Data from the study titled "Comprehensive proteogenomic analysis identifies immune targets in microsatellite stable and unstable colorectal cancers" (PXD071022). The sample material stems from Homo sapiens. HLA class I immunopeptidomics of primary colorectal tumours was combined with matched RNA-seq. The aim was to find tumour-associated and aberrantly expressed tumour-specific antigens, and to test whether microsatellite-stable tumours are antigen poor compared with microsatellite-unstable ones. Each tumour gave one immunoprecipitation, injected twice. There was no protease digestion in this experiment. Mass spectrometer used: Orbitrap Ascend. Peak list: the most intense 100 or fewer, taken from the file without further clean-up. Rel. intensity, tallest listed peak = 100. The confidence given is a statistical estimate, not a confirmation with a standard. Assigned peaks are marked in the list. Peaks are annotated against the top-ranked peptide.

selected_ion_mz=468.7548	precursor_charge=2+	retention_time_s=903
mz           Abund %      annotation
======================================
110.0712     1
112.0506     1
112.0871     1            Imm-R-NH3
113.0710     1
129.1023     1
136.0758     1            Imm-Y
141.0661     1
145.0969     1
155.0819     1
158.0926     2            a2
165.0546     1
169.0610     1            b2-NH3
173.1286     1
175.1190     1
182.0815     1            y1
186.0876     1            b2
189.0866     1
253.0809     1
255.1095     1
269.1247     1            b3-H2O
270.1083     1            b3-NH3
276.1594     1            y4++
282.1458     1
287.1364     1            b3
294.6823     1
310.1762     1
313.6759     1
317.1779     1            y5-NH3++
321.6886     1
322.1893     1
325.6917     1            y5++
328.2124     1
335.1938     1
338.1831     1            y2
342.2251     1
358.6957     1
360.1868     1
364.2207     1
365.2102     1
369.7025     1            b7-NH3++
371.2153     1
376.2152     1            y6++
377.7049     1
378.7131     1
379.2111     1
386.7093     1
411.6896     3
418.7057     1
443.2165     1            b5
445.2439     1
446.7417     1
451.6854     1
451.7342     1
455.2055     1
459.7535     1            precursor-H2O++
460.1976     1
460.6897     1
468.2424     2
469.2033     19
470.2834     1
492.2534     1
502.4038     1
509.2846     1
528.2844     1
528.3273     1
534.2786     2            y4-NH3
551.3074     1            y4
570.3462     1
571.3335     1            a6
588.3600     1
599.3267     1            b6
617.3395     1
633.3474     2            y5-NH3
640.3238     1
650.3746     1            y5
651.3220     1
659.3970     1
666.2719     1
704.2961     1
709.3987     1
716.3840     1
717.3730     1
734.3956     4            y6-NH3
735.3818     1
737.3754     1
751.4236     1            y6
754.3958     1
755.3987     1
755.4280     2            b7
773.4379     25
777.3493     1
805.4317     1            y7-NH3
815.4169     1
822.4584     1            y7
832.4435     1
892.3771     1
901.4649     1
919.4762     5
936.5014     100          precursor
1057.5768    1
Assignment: NATVGRRY (prob. 60%); else none of these (prob. 40%)